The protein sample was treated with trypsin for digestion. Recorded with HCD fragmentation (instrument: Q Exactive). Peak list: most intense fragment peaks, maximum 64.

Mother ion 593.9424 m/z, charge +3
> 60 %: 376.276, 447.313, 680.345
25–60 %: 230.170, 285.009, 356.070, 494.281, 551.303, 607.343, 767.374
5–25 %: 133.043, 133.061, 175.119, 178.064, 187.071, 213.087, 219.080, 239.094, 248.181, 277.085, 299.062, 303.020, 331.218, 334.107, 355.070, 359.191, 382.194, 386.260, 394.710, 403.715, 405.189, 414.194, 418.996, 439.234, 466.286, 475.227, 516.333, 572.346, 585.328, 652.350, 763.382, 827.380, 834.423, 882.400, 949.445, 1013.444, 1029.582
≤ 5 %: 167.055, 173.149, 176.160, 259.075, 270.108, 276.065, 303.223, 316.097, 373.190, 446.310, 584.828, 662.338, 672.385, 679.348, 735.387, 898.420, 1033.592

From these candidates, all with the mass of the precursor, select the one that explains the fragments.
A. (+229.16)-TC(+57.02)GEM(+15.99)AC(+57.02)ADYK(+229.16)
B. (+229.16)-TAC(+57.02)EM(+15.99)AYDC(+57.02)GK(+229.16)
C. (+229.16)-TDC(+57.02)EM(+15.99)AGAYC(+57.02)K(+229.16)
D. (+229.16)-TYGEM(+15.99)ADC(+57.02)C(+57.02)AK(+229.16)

D fits best.

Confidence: very strong
Ion assignments:
ion	m/z
immonium C(cam)	133.043
internal GE	187.071
internal M(+15.99)A	219.080
cleaved tag	230.170
internal EM(+15.99)-18	259.075
internal DC(+57.02)	276.065
internal EM(+15.99)	277.085
a1	303.223
internal GEM(+15.99)-18	316.097
b1	331.218
internal GEM(+15.99)	334.107
y1	376.276
y2	447.313
a2	466.286
b2	494.281
b3	551.303
y3	607.343
a4	652.350
b4-18	662.338
b4	680.345
b5-64	763.382
y4	767.374
b5	827.380
b6-64	834.423
y5	882.400
b6	898.420
b7-64	949.445
b7	1013.444